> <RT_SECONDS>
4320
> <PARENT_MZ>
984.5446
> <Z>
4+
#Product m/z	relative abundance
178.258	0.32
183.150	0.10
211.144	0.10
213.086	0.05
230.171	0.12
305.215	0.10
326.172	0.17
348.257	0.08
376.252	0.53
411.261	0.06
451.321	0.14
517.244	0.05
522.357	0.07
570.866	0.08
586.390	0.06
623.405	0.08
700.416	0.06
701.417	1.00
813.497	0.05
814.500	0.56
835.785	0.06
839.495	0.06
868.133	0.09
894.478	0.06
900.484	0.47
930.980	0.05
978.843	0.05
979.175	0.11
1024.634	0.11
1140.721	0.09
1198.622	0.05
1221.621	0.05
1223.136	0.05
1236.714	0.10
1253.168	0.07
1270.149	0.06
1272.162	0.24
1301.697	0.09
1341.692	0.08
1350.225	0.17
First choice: [TMTpro]-APLDIPIPDPPPK[TMTpro]DDEMETDK[TMTpro]QEK[TMTpro], 90%
Calculated mass: 3934.1392 Da; Share of listed intensity explained: 74%; Bond coverage: 11 of 23; From protein: Proteasome activator complex subunit 2 (Psme2, P97372); Order taken from the database: P2-L3, P6-I7, P8-D9, P12-D14, D15-D20, K21-E23
Fragment ions:
701.417	b4
814.500	b5
376.252	b1
900.484	y15^3
326.172	PLD internal
1350.225	y15^2
451.321	y1
1024.634	b7
183.150	PL-28 internal
211.144	PL internal
1236.714	b9
305.215	intact tag
1301.697	y14^2
868.133	y14^3
1140.721	y4
570.866	y4^2
348.257	a1
1253.168	y13^2
839.495	PPPK[TMTpro]D internal
835.785	y13^3
586.390	b3
213.086	PD internal
930.980	y10^2

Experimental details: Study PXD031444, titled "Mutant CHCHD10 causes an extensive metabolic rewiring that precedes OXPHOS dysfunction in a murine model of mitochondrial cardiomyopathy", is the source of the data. Organism: Mus musculus. Sample details: material: heart. The digest was prepared with trypsin. Spectra were recorded on Orbitrap Fusion Lumos using HCD fragmentation.